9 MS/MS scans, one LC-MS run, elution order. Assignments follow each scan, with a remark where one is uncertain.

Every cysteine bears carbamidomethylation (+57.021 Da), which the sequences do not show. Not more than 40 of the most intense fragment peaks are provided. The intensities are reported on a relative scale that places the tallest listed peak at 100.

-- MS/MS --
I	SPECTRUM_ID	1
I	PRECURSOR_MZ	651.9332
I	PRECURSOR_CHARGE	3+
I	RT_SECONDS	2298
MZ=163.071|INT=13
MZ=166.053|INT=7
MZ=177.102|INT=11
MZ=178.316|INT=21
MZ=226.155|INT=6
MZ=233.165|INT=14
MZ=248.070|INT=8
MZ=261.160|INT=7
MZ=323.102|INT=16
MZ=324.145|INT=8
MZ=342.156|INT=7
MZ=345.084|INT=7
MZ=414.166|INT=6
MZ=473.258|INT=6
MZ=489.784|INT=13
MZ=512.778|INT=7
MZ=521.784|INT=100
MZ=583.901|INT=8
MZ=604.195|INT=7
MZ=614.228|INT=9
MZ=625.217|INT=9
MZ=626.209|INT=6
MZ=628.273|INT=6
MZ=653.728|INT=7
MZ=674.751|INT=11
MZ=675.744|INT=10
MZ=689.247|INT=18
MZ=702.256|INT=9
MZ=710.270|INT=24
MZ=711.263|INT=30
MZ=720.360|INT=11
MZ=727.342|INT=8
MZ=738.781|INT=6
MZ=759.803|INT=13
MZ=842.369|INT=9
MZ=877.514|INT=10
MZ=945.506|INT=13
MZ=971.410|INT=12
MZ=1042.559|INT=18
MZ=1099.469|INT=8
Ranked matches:
* GFHDCTHQEDVAVICSG with a sodium ion in place of a proton (+21.982 Da) (unlocalised), 90%
Identified fragments: b12++ (710.270), y3 (323.102), b13++ (759.803), y2 (163.071), y9 (971.410), b11++ (674.751), a2 (177.102), y8 (842.369), b10++ (625.217), y10 (1099.469), b3-H2O (324.145), y15+++ (583.901), b3 (342.156)

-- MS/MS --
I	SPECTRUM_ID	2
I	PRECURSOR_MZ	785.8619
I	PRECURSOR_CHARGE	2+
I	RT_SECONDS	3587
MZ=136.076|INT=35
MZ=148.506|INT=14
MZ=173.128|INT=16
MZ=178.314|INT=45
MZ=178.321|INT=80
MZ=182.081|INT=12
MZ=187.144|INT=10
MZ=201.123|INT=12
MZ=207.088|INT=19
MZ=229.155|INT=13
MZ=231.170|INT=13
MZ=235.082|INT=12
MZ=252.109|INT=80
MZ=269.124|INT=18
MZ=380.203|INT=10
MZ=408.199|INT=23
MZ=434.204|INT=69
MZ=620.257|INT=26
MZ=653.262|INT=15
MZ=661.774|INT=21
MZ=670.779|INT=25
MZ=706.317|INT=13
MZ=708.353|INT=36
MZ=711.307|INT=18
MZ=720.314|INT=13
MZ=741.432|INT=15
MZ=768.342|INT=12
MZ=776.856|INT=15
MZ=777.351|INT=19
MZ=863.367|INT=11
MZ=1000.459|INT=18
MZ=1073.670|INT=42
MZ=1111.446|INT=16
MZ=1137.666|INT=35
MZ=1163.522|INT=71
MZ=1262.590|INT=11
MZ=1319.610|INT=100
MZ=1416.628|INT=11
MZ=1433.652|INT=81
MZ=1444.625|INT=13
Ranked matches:
* HNGVYYEPEQTVL plus a sodium ion in place of a proton (+21.982 Da), site not determined, 90%
Identified fragments: y11 (1319.610), y12 (1433.652), b2 (252.109), y9 (1163.522), internal NGVY (434.204), y6 (708.353), imm(Y) (136.076), b10++ (620.257), b11++ (670.779), b4 (408.199), b11-H2O++ (661.774), precursor-NH3++ (777.351), b12-H2O++ (711.307), y8 (1000.459), internal TV-CO (173.128), b9 (1111.446), precursor-H2O++ (776.856), b12++ (720.314), y2 (231.170), internal TV (201.123), b2-NH3 (235.082), b7 (863.367), y12-NH3 (1416.628), y10 (1262.590), a4 (380.203)

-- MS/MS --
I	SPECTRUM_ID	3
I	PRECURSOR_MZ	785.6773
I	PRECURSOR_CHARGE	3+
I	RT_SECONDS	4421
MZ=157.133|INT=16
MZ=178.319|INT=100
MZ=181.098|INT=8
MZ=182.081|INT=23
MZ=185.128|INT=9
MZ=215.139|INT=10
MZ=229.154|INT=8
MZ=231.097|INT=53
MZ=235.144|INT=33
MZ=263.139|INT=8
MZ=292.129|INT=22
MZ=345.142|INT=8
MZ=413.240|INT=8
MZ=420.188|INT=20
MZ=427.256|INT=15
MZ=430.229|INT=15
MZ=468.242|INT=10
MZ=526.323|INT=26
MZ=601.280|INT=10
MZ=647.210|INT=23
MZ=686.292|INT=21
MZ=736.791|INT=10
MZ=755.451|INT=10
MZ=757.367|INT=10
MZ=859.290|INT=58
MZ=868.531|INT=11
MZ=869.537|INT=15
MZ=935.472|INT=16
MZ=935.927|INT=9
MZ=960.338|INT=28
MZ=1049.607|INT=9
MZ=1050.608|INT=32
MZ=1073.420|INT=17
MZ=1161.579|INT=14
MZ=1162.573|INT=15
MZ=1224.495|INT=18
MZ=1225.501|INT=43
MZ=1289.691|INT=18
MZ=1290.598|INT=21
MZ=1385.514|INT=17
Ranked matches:
* VYGGETKM[Oxidation]VETALTPDACYPD, carrying a sodium ion in place of a proton (+21.982 Da) at an undetermined site, 40%
Identified fragments: y7 (859.290), y2 (231.097), a2 (235.144), y8 (960.338), y9 (1073.420), internal GGET (345.142), b2 (263.139)

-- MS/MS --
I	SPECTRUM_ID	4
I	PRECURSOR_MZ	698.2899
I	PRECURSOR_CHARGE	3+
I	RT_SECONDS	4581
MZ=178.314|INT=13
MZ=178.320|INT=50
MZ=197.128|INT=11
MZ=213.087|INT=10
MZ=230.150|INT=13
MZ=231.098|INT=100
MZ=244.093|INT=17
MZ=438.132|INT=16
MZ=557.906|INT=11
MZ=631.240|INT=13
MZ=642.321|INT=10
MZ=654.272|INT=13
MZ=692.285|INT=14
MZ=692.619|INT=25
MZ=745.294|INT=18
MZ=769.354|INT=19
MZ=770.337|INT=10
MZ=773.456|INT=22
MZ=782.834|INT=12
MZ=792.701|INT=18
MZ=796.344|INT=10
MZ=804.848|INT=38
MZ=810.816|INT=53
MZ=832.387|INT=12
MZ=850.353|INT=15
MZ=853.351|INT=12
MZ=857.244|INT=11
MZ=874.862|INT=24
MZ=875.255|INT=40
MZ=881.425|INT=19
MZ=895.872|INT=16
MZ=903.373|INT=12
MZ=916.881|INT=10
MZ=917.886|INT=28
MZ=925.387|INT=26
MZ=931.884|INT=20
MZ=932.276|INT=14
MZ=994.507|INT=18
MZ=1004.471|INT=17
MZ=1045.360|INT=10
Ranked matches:
* GGETKMVETALTPDACYPD with a calcium ion in place of two protons (+37.947 Da); the site is not settled, 40%
Identified fragments: y2 (231.098), y7 (875.255), y16++ (925.387), precursor-NH3+++ (692.619), y15++ (874.862), b17++ (931.884), b3 (244.093), b10 (1004.471), b16++ (850.353), precursor-H2O+++ (692.285), internal TK (230.150), b8 (832.387), y7-H2O (857.244), y16-NH3++ (916.881), y2-H2O (213.087), b15++ (770.337)

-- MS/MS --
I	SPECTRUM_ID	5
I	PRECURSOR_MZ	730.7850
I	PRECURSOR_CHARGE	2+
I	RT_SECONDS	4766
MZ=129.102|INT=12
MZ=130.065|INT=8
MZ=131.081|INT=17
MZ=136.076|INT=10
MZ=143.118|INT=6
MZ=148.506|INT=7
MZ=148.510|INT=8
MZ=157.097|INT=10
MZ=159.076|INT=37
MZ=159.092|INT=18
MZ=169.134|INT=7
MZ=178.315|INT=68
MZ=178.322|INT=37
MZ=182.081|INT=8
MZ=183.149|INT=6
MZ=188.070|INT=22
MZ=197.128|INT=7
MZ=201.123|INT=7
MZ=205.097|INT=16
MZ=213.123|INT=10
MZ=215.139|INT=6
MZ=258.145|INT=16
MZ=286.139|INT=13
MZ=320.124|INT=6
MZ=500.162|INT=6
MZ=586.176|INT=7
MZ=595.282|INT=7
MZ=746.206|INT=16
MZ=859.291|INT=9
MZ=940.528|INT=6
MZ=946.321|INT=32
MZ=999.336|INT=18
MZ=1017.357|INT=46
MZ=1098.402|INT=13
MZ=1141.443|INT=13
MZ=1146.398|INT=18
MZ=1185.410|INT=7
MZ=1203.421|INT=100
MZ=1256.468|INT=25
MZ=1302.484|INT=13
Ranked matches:
* SAVGEASICEDDW with a sodium ion in place of a proton (+21.982 Da) (unlocalised), 90%
Identified fragments: y10 (1203.421), y8 (1017.357), b2 (159.076), y7 (946.321), b12 (1256.468), imm(W) (159.092), y9 (1146.398), a2 (131.081), b3 (258.145), y1 (205.097), y5 (746.206), b11 (1141.443), y11 (1302.484), internal VGE (286.139), internal VG-CO (129.102), internal VG (157.097), y6 (859.291), y4 (586.176), internal SI (201.123), y10-H2O (1185.410), y2 (320.124)

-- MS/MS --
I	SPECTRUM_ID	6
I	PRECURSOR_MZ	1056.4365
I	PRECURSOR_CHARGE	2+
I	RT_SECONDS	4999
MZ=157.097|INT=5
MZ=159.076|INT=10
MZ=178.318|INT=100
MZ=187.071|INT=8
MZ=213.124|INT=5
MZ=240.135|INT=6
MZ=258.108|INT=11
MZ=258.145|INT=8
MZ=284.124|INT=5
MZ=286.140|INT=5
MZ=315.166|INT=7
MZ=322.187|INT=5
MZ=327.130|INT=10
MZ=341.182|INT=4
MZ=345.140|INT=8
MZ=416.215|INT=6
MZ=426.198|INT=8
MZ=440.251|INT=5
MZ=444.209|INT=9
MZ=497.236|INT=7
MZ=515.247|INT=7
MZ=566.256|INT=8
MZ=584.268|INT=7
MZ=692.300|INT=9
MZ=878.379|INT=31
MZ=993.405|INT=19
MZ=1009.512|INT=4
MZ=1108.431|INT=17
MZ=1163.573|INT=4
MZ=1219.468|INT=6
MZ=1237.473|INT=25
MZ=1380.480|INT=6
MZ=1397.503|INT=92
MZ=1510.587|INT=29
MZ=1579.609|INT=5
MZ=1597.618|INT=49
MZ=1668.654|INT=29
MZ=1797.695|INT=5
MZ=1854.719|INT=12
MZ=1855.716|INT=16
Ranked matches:
* SAVGEASICEDDWN[Ammonia-loss]SGERF, 70%
Identified fragments: y11 (1397.503), y13 (1597.618), y7 (878.379), y14 (1668.654), y12 (1510.587), y10 (1237.473), y8 (993.405), y9 (1108.431), y16 isotope (1855.716), y16 (1854.719), internal GEA (258.108), b2 (159.076), b5 (444.209), y6 (692.300), b5-H2O (426.198), internal GEAS (345.140), internal GE (187.071), b3 (258.145), b6 (515.247), b4 (315.166), b6-H2O (497.236), b7-H2O (584.268), b3-H2O (240.135), a5 (416.215), y11-NH3 (1380.480), y10-H2O (1219.468), internal VG (157.097), y13-H2O (1579.609), y2 (322.187), internal VGE (286.140), y15 (1797.695)

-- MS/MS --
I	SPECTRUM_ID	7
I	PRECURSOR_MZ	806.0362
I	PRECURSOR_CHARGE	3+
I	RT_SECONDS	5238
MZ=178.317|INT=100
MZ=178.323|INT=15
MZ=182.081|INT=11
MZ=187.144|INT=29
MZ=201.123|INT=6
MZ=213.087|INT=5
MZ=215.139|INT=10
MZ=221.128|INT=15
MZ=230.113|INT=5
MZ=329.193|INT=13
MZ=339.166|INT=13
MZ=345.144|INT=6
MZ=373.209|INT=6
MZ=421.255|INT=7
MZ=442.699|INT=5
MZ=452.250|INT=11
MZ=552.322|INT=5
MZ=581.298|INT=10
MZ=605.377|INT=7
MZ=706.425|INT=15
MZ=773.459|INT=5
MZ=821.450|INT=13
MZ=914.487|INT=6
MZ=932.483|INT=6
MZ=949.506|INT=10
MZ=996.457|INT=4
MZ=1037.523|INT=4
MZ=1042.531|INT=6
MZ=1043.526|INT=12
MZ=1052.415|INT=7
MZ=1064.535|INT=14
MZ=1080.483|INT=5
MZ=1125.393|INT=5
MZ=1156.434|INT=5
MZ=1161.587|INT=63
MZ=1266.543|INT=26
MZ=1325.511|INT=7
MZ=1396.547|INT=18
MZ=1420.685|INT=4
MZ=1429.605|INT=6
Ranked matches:
* TFQQN[Deamidated]ASSMCVPDQDTAIRVF, 60%
* TFQQ[Deamidated]NASSMCVPDQDTAIRVF, 15%
* TFQ[Deamidated]QNASSMCVPDQDTAIRVF, 10%
Identified fragments (best match): y10 (1161.587), a2 (221.128), y6 (706.425), y9 (1064.535), y7 (821.450), y10++ (581.298), y8 (949.506), y3 (421.255), y5 (605.377), y8-NH3 (932.483), b10 (1156.434), y12 (1420.685)

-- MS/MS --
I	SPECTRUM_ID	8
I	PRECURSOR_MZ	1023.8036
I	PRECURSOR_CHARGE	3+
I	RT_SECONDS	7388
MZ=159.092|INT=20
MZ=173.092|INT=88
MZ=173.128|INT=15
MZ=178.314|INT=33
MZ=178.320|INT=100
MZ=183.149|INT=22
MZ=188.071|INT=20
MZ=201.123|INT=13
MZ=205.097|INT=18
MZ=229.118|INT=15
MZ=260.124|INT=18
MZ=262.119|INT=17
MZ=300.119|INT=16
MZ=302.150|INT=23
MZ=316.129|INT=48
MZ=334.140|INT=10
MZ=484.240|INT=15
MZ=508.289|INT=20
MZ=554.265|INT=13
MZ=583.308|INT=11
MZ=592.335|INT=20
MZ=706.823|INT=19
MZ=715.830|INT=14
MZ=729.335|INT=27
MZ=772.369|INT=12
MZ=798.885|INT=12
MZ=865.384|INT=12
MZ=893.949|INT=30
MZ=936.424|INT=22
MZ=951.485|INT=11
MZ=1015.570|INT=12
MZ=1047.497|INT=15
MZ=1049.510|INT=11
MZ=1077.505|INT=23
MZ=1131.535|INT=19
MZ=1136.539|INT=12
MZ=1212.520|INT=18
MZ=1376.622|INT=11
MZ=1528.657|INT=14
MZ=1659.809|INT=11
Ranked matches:
* GQGSGPIMLDEVQCTGTEASLADCKSLGW with an M+2 precursor, 60%
Identified fragments: y8 (936.424), imm(W) (159.092), y1 (205.097), y2 (262.119), y7 (865.384), y10 (1136.539), y9 (1049.510)

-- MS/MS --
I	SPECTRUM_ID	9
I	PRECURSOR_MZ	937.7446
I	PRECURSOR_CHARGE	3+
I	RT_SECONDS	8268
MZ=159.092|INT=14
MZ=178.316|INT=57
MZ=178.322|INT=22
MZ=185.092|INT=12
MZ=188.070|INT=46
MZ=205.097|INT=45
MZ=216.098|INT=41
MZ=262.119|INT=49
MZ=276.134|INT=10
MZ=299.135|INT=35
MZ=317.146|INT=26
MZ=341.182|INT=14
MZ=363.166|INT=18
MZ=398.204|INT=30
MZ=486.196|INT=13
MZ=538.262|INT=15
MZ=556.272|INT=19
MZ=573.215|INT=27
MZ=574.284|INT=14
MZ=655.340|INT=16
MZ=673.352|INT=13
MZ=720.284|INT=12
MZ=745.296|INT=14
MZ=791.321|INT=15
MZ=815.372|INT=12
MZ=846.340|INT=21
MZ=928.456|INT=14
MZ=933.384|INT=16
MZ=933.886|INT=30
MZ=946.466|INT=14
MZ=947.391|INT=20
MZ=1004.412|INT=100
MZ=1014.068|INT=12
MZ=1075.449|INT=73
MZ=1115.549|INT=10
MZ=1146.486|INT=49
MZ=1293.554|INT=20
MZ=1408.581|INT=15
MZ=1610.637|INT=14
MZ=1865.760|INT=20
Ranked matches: unidentified

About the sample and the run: The sample derives from Homo sapiens. Conditions of this sample: method: Orbitrap Fusion Lumos, chymotrypsin digest, EThcD. The peptides come from proteins digested with chymotrypsin. The data were collected using HCD fragmentation.